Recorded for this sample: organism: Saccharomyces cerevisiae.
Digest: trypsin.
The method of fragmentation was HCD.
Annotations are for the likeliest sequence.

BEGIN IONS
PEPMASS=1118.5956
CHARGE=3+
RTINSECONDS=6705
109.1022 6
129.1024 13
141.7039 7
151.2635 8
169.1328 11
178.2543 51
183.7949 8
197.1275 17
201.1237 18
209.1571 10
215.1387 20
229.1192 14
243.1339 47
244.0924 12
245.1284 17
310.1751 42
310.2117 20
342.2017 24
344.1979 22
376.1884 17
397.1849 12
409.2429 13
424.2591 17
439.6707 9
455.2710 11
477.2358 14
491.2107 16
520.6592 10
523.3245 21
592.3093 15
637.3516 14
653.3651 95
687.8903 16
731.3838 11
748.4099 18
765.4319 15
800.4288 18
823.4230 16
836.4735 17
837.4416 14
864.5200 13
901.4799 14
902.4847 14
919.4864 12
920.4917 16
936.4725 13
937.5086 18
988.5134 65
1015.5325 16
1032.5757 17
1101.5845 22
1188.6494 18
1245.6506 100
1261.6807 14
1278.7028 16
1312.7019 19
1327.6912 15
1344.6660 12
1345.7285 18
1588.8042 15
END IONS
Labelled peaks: 310.1751 is y2 | 409.2429 is y3 | 653.3651 is y5 | 800.4288 is y6 | 901.4799 is y7 | 988.5134 is y8 | 1245.6506 is y11 | 243.1339 is b2 | 342.2017 is b3 | 864.5200 is b8 | 1278.7028 is b12 | 129.1024 is y1-H2O | 1327.6912 is y12-NH3 | 1261.6807 is b12-NH3 | 215.1387 is a2 | 169.1328 is VP-CO internal | 197.1275 is VP internal | 201.1237 is SL internal | 229.1192 is DI internal | 244.0924 is DQ internal | 245.1284 is FP internal | 310.2117 is IVP internal | 344.1979 is PFV internal | 376.1884 is IFD internal | 477.2358 is TIFD internal | 491.2107 is FDID internal | 523.3245 is PVLNV internal | 902.4847 is y7+i
Suggested sequence: EIVPVLNVNQATIFDIDQVGSLSTFPFVYK
Certainty: strong, 90%
Could also be: none
Modifications: none
Monoisotopic mass: 3352.7595 Da
Precursor error: +1.6 ppm
Share of listed intensity explained: 60%
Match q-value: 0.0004
Measured neutral mass: 3352.765 Da